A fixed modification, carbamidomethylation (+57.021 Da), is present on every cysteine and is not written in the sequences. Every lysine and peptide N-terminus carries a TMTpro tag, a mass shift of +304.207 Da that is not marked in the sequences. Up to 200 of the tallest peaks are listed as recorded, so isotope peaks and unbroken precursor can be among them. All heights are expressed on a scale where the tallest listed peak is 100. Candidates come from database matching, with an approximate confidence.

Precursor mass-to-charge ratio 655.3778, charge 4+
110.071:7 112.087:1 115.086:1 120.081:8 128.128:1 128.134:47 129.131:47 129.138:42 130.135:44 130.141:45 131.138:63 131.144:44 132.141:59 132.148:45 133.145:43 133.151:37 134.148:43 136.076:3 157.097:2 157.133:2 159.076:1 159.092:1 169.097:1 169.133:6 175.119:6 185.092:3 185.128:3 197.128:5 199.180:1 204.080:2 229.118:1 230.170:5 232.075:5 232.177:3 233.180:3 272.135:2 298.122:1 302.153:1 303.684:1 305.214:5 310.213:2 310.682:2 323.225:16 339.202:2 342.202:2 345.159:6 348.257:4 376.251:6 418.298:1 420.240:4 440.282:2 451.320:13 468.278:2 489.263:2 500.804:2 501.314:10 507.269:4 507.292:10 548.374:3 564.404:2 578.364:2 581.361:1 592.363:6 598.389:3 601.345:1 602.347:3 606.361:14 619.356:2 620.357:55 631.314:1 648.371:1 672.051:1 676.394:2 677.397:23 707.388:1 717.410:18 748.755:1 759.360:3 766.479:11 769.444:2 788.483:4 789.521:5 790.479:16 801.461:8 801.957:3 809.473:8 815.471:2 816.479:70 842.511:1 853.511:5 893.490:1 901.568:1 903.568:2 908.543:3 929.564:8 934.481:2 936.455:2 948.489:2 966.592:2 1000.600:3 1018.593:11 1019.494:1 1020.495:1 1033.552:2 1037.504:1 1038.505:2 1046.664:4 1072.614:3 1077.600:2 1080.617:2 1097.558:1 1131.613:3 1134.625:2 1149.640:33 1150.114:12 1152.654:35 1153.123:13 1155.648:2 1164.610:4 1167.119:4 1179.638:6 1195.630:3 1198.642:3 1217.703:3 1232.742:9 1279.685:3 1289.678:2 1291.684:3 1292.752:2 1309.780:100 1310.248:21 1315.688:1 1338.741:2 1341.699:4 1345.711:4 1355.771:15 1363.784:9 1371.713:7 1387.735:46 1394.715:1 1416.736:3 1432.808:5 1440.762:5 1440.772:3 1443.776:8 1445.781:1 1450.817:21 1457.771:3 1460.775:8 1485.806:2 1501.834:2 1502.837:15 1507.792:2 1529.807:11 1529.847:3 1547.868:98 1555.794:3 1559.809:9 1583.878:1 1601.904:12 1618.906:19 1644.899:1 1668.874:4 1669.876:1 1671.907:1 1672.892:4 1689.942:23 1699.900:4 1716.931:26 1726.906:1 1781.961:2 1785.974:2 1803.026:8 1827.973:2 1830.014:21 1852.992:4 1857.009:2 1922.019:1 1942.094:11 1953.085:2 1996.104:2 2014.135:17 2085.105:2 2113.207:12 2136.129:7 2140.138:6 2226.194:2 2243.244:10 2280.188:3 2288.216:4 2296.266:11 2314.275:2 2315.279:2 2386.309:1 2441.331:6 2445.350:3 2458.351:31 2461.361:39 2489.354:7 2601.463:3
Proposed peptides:
#1 DSLPVIAAPSMWTRPQIK, probability 99%
PTMs: only the fixed ones
Elemental formula: C107[13C]14H198N26[15N]4O31S
Calculated mass: 2617.4911 Da
Error: -3.4 ppm
Intensity explained: 50%
Bond coverage: 15 of 17
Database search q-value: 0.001
Taxon: Rattus norvegicus
Ion assignments: 112.087 immonium R-NH3, 128.128 reporter ion, 128.134 reporter ion, 129.131 reporter ion, 129.138 reporter ion, 130.135 reporter ion, 130.141 reporter ion, 131.138 reporter ion, 131.144 reporter ion, 132.141 reporter ion, 132.148 reporter ion, 133.145 reporter ion, 133.151 reporter ion, 134.148 reporter ion, 159.092 immonium W, 305.214 whole tag, 310.213 internal LPV, 339.202 internal PQI, 420.240 b1, 451.320 y1, 489.263 b2-H2O, 507.269 b2, 564.404 y2, 592.363 a3, 602.347 b3-H2O, 620.357 b3, 717.410 b4, 759.360 internal PSMWTR, 788.483 a5, 789.521 y4, 816.479 b5, 901.568 a6, 929.564 b6, 1000.600 b7, 1046.664 y6, 1232.742 y7, 1363.784 y8, 1432.808 y9-H2O, 1450.817 y9, 1529.847 y10-H2O, 1547.868 y10, 1618.906 y11, 1689.942 y12, 1803.026 y13

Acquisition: The biological source of the sample is Rattus norvegicus. Digestion was done with trypsin. Mass spectrometer: Q Exactive HF.